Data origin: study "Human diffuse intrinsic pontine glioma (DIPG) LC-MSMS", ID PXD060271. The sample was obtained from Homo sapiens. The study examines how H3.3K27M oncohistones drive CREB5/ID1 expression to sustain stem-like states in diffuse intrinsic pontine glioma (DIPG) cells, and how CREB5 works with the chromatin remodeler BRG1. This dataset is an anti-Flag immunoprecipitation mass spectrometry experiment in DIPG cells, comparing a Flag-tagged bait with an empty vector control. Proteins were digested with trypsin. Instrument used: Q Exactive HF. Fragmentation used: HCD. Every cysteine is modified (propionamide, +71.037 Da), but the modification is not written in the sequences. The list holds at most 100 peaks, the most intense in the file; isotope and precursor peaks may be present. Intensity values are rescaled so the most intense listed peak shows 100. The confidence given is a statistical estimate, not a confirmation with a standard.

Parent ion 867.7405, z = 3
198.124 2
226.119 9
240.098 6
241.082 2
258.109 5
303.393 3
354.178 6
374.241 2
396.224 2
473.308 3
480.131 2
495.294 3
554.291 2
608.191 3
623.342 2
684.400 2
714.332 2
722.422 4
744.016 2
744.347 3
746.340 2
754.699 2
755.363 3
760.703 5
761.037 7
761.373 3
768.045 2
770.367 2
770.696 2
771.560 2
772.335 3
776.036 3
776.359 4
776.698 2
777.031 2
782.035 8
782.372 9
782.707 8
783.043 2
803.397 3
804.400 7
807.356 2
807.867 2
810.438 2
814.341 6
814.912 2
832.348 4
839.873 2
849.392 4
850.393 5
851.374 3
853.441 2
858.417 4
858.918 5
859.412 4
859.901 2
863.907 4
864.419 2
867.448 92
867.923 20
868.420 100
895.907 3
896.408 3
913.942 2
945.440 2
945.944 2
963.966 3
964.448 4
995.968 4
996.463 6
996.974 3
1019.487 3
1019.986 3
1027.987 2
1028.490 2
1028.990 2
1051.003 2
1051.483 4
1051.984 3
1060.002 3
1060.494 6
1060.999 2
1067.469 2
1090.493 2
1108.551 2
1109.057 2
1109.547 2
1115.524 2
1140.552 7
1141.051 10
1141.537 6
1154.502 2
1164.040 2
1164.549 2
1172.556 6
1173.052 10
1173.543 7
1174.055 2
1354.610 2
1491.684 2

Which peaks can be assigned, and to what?
772.34 = y6, 1067.47 = y9, 1154.50 = y10, 1354.61 = y12, 1491.68 = y13, 746.34 = y13^2, 895.91 = y16^2, 945.44 = y17^2, 995.97 = y18^2, 1060.00 = y19^2, 1172.56 = y21^2, 782.04 = y21^3, 258.11 = b2, 803.40 = b15^2, 1090.49 = y10-CH4SO, 714.33 = y13-CH4SO^2, 863.91 = y16-CH4SO^2, 963.97 = y18-CH4SO^2, 1051.00 = y19-H2O^2, 1051.48 = y19-NH3^2, 1115.52 = y20-NH3^2, 1140.55 = y21-CH4SO^2, 1164.04 = y21-NH3^2, 240.10 = b2-H2O, 241.08 = b2-NH3, 354.18 = int. QPQ, 782.37 = y21^3+i, 782.71 = y21^3+2i, 783.04 = y21^3+3i, 896.41 = y16^2+i, 945.94 = y17^2+i, 996.46 = y18^2+i, 1051.98 = y19-NH3^2+i, 1060.49 = y19^2+i, 1061.00 = y19^2+2i, 1141.05 = y21-CH4SO^2+i, 1164.55 = y21-NH3^2+i, 1173.05 = y21^2+i, 1173.54 = y21^2+2i, 1174.06 = y21^2+3i

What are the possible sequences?
EQPQQTVIADHSLSASHM(+15.99)ETTM(+15.99)K
Certainty: 99%